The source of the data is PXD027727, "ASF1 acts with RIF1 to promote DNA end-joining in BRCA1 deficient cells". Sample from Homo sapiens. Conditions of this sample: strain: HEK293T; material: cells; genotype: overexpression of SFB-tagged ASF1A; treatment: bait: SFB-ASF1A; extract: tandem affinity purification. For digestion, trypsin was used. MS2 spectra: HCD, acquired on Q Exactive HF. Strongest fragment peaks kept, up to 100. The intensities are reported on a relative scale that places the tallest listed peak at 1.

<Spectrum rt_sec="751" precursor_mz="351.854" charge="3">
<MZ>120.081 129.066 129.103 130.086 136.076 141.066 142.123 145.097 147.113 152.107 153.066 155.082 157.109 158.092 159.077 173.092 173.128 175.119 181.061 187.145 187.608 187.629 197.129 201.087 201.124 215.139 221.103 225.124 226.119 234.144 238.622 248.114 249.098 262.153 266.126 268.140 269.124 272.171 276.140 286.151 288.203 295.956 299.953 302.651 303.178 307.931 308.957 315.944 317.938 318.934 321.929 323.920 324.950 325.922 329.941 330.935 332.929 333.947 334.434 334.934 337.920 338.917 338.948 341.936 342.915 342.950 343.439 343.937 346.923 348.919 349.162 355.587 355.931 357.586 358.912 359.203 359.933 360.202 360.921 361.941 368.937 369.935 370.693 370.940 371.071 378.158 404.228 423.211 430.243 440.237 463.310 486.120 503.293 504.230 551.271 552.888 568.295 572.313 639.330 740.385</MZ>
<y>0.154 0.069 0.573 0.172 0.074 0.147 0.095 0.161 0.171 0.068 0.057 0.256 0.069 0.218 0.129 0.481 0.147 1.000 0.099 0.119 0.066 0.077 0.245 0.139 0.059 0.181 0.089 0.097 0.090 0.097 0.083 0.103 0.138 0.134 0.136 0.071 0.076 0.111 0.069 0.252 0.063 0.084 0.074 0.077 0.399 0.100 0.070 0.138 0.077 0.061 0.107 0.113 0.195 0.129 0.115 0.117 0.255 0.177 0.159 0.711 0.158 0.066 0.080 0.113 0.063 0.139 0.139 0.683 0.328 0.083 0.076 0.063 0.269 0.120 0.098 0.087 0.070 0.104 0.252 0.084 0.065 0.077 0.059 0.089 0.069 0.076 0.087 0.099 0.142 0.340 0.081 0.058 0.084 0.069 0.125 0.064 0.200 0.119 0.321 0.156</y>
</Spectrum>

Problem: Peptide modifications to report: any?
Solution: No, nothing to report.

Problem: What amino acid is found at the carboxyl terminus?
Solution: R, that is, arginine.

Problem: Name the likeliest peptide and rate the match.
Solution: AELTAQHQR, 99%

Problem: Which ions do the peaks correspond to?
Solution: 175.119 (y1) | 173.092 (a2) | 303.178 (y2) | 440.237 (y3) | 639.330 (y5) | 286.151 (y2-NH3) | 158.092 (y1-NH3) | 568.295 (y4) | 740.385 (y6) | 201.087 (b2) | 551.271 (y4-NH3) | 423.211 (y3-NH3) | 157.109 (y1-H2O) | 276.140 (y4-NH3++) | 370.693 (y6++)